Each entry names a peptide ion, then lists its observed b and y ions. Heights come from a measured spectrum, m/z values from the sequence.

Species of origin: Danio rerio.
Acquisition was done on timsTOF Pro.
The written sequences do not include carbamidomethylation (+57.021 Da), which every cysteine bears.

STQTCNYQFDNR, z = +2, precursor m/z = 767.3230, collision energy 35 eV
289.162 835 y2
317.146 459 b3
404.189 982 y3
418.193 410 b4
551.257 999 y4
578.224 164 b5
679.316 344 y5
692.267 197 b6
842.379 819 y6
855.330 753 b7
956.422 672 y7
983.389 622 b8
1116.453 311 y8
1217.500 164 y9

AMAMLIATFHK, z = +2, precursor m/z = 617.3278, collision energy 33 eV
203.085 518 b2
274.122 999 b3
284.172 358 y2
405.162 506 b4
431.240 456 y3
518.247 148 b5
532.288 432 y4
603.325 617 y5
631.331 210 b6
716.409 395 y6
829.493 111 y7
960.534 419 y8
1031.571 284 y9

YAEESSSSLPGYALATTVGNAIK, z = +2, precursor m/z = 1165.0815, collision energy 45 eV
235.108 500 b2
260.197 108 y2
331.234 88 y3
364.150 274 b3
445.277 333 y4
493.193 558 b4
502.298 999 y5
580.225 460 b5
601.367 774 y6
667.257 304 b6
702.414 245 y7
754.289 294 b7
803.462 509 y8
841.321 255 b8
874.499 509 y9
954.405 519 b9
987.583 118 y10
1051.458 490 b10
1058.620 118 y11
1221.684 392 y12
1271.543 470 b12
1278.705 206 y13
1342.580 88 b13
1375.758 235 y14
1662.906 705 y17

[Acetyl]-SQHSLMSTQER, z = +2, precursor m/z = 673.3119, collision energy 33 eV
258.108 53 b2
304.162 154 y2
395.167 591 b3
432.220 303 y3
482.199 817 b4
533.268 307 y4
595.283 283 b5
620.300 692 y5
726.324 187 b6
751.340 648 y6
813.356 139 b7
864.424 389 y7
914.404 101 b8
951.456 999 y8
1042.462 91 b9
1088.515 58 y9
1171.505 202 b10
1216.574 135 y10

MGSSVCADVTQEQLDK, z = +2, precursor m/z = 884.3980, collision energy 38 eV
262.140 728 y2
276.101 999 b3
363.133 291 b4
375.224 978 y3
462.202 749 b5
503.282 666 y4
622.232 999 b6
632.325 479 y5
693.269 458 b7
760.384 687 y6
808.296 770 b8
861.431 416 y7
907.365 208 b9
960.500 958 y8
1075.527 645 y9
1146.564 624 y10
1306.594 520 y11

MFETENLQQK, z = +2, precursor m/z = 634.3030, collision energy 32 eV
275.171 526 y2
279.116 670 b2
403.230 880 y3
408.159 302 b3
509.206 145 b4
516.314 999 y4
630.357 368 y5
638.249 644 b5
752.292 158 b6
759.400 421 y6
860.447 447 y7
865.376 118 b7
989.490 631 y8
993.435 237 b8
1136.558 118 y9

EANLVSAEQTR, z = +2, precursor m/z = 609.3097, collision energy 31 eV
201.087 27 b2
276.167 34 y2
315.130 140 b3
404.225 110 y3
428.214 209 b4
527.282 56 b5
533.268 110 y4
604.305 137 y5
614.314 54 b6
685.352 40 b7
691.337 999 y6
790.405 319 y7
903.489 64 y8
942.453 14 b9
1017.532 41 y9
1088.569 12 y10

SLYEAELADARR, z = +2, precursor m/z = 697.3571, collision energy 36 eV
201.123 220 b2
331.220 933 y2
364.187 648 b3
402.257 307 y3
493.229 999 b4
517.284 252 y4
564.266 110 b5
588.321 823 y5
693.309 285 b6
701.405 823 y6
806.393 252 b7
830.448 736 y7
901.485 230 y8
1030.528 220 y9
1193.591 110 y10

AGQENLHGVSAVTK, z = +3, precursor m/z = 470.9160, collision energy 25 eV
248.160 866 y2
347.229 639 y3
399.727 240 y8 2+
505.298 786 y5
513.291 999 y10 2+
577.812 879 y11 2+
604.366 320 y6
641.841 360 y12 2+
661.388 120 y7
670.352 666 y13 2+
798.447 706 y8
993.475 253 b10

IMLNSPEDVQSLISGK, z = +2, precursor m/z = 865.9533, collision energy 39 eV
245.132 787 b2
291.166 849 y3
358.216 500 b3
404.250 824 y4
472.259 999 b4
517.334 350 y5
559.291 724 b5
604.366 849 y6
656.344 500 b6
732.425 562 y7
785.386 524 b7
831.493 487 y8
900.413 112 b8
946.520 450 y9
1075.563 325 y10
1127.540 350 b10
1172.616 687 y11
1214.572 125 b11
1259.648 300 y12
1373.691 225 y13
1486.775 125 y14

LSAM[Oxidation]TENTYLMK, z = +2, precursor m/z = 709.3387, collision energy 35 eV
201.123 112 b2
272.160 288 b3
278.153 76 y2
391.237 181 y3
419.196 421 b4
520.244 216 b5
554.301 370 y4
649.286 178 b6
655.348 303 y5
763.329 69 b7
769.391 76 y6
864.377 33 b8
898.434 254 y7
999.482 999 y8
1027.440 136 b9
1140.524 118 b10
1146.517 42 y9
1217.554 20 y10
1304.586 20 y11